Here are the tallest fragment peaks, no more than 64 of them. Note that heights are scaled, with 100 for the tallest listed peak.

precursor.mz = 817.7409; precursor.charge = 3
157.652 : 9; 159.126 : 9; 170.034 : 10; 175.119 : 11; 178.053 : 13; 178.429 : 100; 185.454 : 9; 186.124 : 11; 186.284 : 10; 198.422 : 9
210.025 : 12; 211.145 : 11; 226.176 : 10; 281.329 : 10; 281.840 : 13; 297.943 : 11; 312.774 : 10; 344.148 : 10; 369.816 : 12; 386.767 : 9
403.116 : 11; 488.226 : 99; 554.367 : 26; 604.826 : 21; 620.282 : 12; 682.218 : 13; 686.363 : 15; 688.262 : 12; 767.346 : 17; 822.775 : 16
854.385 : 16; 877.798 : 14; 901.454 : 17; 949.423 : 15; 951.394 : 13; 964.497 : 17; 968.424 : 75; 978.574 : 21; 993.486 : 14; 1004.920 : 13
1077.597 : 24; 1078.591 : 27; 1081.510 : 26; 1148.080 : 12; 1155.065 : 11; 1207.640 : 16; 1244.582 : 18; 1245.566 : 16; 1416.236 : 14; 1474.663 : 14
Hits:
1) AALGKLPQQANDYLNSFNW(+15.99)ER: 70%
Observed mass: 2450.201 Da
Annotated peaks: 488.226 (y3-H2O), 968.424 (y7), 1081.510 (y8), 554.367 (b6), 978.574 (b10), 1244.582 (y9), 767.346 (y5), 964.497 (b18-H2O(2+)), 854.385 (y6), 1207.640 (b12), 949.423 (y15(2+)), 951.394 (y7-NH3), 620.282 (y4), 1155.065 (y19(2+)), 175.119 (y1), 186.124 (internal GK), 211.145 (internal LP)

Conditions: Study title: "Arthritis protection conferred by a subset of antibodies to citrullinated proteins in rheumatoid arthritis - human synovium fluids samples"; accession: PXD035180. Organism: Homo sapiens. Cleavage enzyme: trypsin. The peptide ions were fragmented by HCD; the mass spectrometer was Orbitrap Fusion Lumos.